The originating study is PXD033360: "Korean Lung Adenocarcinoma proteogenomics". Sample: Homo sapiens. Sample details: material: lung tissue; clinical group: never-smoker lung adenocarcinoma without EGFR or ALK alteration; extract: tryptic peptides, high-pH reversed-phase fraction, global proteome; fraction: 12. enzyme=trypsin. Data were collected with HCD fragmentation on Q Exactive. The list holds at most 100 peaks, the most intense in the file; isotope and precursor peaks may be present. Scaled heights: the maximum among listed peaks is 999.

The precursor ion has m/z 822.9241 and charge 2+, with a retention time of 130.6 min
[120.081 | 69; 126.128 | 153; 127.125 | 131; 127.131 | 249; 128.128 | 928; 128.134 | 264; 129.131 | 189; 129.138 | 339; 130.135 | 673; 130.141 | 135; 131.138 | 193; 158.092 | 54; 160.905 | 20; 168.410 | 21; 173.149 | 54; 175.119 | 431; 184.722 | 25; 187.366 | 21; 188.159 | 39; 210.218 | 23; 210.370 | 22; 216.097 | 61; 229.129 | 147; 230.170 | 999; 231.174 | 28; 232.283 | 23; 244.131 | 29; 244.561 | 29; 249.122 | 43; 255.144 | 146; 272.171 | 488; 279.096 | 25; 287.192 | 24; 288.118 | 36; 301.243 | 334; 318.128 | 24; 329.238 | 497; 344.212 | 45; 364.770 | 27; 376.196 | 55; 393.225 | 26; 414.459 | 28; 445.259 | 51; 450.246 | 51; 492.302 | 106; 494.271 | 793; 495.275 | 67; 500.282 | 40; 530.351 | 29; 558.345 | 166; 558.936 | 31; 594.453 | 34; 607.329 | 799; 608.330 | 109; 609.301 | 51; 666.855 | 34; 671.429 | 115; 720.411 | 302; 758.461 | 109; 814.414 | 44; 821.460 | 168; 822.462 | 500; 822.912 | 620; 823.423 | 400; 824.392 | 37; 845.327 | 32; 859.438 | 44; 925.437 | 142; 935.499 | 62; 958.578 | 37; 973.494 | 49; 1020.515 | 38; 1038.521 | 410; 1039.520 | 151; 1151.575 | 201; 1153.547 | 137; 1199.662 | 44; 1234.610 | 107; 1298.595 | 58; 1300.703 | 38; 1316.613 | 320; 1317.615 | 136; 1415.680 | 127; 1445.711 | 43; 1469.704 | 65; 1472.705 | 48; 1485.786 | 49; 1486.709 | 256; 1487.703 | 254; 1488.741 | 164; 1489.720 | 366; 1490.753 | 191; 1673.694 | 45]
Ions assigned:
175.12	y1
393.23	y3
494.27	y4
609.30	y5
925.44	y8
1038.52	y9
1153.55	y10
1316.61	y11
329.24	b1
492.30	b2
607.33	b3
720.41	b4
935.50	b6
1151.58	b8
158.09	y1-NH3
229.13	y2-NH3
376.20	y3-NH3
1020.52	y9-H2O
1298.60	y11-H2O
1234.61	b9-H2O
301.24	a1
814.41	precursor-NH3 2+
216.10	int. TN
249.12	int. TF
279.10	int. YD
318.13	int. TDT
120.08	Imm-F
230.17	whole tag
126.13	tag reporter
127.13	tag reporter
127.13	tag reporter
128.13	tag reporter
128.13	tag reporter
129.13	tag reporter
129.14	tag reporter
130.14	tag reporter
130.14	tag reporter
131.14	tag reporter
231.17	whole tag M+1
495.28	y4 M+1
608.33	b3 M+1
1039.52	y9 M+1
1317.62	y11 M+1
Shortlist:
1. (+229.16)-VYDITNTDTFAR (prob. 0.99)
Mods: a TMT 6/10/11-plex tag on the N-terminus | Precursor mass error: -1.3 ppm | Explained intensity: 65% | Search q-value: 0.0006 | Species: Homo sapiens | Order taken from the database: T5-N6, F10-A11